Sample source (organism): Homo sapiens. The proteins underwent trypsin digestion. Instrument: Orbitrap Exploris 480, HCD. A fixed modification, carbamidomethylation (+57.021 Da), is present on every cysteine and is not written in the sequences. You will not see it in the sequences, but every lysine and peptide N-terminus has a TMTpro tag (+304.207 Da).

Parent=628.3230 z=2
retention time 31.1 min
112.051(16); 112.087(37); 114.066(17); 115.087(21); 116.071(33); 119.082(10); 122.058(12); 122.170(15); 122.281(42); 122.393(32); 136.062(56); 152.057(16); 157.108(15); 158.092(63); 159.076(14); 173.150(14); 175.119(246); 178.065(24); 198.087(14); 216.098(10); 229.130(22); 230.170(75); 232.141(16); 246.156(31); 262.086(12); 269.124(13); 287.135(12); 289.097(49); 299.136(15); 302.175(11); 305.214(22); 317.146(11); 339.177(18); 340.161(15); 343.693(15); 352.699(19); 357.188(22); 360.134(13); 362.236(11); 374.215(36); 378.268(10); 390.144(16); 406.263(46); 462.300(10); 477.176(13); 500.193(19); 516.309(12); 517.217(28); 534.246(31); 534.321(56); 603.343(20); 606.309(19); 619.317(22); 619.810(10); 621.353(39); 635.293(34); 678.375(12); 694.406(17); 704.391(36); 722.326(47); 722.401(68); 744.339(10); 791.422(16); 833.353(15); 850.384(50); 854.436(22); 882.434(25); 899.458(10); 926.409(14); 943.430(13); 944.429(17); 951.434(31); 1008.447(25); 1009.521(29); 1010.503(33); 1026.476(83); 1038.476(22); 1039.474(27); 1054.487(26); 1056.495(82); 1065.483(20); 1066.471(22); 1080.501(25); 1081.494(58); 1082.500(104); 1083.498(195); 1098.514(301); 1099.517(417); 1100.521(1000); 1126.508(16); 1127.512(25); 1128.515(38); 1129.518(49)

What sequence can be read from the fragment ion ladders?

With a charge of 2+, the precursor at m/z 628.3230 amounts to 1254.631 Da as a neutral molecule.

From a start of water plus a proton (19.018), the y ions read from the C-terminal end:
y1 175.119: +156.101 = R
y2 246.156: +71.037 = A
y3 374.215: +128.059 = Q
y4 534.246: +160.031 = C(+57.02)
y5 635.293: +101.047 = T
y6 722.326: +87.033 = S
y7 850.384: +128.058 = Q
The last y ion falls 405.25 short of MH+, which corresponds to T with the terminal +304.21

For the b series, read from the N-terminus and start from a proton (1.007):
b1 406.263: +405.256 = T with the terminal +304.21
b2 534.321: +128.058 = Q
b3 621.353: +87.032 = S
b4 722.401: +101.048 = T
b5 882.434: +160.033 = C(+57.02)
Gap between the last b ion and the whole peptide (MH+, less water): 355.19 = a gap (residues unknown)

matched_peptide = TQSTCQAR; calculated_mass = 1254.631 Da.

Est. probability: 0.99
Identified fragments: y1 = 175.119; b4 = 722.401; y1-NH3 = 158.092; b2 = 534.321; y7 = 850.384; y6 = 722.326; b1 = 406.263; b3 = 621.353; immonium R-NH3 = 112.087; y3 = 374.215; b4-H2O = 704.391; y5 = 635.293; y4 = 534.246; y2 = 246.156; y4-NH3 = 517.217; b5 = 882.434; a5 = 854.436; y3-NH3 = 357.188; y2-NH3 = 229.130; parent-H2O++ = 619.317; tag ion = 305.214; b3-H2O = 603.343; a4 = 694.406; internal-TCQ = 390.144; y1-H2O = 157.108; y7-NH3 = 833.353; internal-QST-H2O = 299.136; internal-CQA = 360.134; internal-QSTC = 477.176; b2-H2O = 516.309; internal-QST = 317.146; parent-NH3++ = 619.810; a1 = 378.268